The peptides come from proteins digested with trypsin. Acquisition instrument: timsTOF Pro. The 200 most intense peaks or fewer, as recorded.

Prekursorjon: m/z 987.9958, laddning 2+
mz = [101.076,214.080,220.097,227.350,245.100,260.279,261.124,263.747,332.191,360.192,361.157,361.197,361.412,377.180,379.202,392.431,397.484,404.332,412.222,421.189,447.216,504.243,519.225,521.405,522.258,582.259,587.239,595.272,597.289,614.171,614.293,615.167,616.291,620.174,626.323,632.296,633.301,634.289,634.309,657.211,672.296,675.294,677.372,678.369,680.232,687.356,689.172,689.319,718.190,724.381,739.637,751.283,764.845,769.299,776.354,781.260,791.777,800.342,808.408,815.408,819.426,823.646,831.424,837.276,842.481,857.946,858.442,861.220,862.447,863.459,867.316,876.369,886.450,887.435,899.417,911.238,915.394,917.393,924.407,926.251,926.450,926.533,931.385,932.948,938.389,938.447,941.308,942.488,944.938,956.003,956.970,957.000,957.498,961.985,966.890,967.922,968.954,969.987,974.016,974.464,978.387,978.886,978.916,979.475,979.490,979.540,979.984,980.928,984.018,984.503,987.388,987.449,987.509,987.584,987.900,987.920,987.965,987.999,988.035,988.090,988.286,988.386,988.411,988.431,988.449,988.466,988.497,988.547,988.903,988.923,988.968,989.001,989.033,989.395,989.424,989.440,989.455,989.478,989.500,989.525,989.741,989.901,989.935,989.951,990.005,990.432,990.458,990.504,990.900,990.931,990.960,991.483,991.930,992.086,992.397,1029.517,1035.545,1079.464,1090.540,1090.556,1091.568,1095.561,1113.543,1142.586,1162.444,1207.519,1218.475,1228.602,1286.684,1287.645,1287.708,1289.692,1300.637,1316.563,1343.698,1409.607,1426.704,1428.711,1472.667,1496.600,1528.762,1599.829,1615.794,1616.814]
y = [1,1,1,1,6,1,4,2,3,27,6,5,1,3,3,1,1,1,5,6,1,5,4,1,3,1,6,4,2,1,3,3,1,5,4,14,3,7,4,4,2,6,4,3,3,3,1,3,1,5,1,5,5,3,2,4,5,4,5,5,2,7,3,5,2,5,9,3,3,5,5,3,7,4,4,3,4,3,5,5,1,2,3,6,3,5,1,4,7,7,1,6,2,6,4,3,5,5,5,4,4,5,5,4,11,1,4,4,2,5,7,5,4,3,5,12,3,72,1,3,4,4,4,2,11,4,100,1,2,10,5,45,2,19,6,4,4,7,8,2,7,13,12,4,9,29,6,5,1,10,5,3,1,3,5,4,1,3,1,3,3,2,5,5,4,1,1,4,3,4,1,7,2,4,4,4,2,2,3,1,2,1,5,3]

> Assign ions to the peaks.
379.20 -> y(3) | 677.37 -> y(6) | 862.45 -> y(8) | 991.48 -> y(9) | 1090.56 -> y(10) | 1286.68 -> y(12) | 1343.70 -> y(13) | 1528.76 -> y(15) | 1615.79 -> y(16) | 808.41 -> y(16)++ | 857.95 -> y(17)++ | 261.12 -> b(2) | 360.19 -> b(3) | 447.22 -> b(4) | 504.24 -> b(5) | 632.30 -> b(6) | 689.32 -> b(7) | 984.50 -> b(10) | 1113.54 -> b(11) | 1426.70 -> b(14) | 361.20 -> y(3)-H2O | 974.46 -> y(9)-NH3 | 614.29 -> b(6)-H2O | 672.30 -> b(7)-NH3 | 332.19 -> a(3) | 956.00 -> prec-CH4SO++ | 979.49 -> prec-NH3++ | 988.00 -> prec++ | 633.30 -> b(6) isotope | 858.44 -> y(17)++ isotope | 979.98 -> prec-NH3++ isotope | 1091.57 -> y(10) isotope

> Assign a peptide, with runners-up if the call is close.
1) M[Oxidation]LVSGQGPVVENAQGLGFR (99%)

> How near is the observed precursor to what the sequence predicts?
The mass error is -11.3 ppm, as the calculated m/z is 988.0069.

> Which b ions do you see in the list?
b2, b3, b4, b5, b6, b7, b10, b11 and b14.

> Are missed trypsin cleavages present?
None present.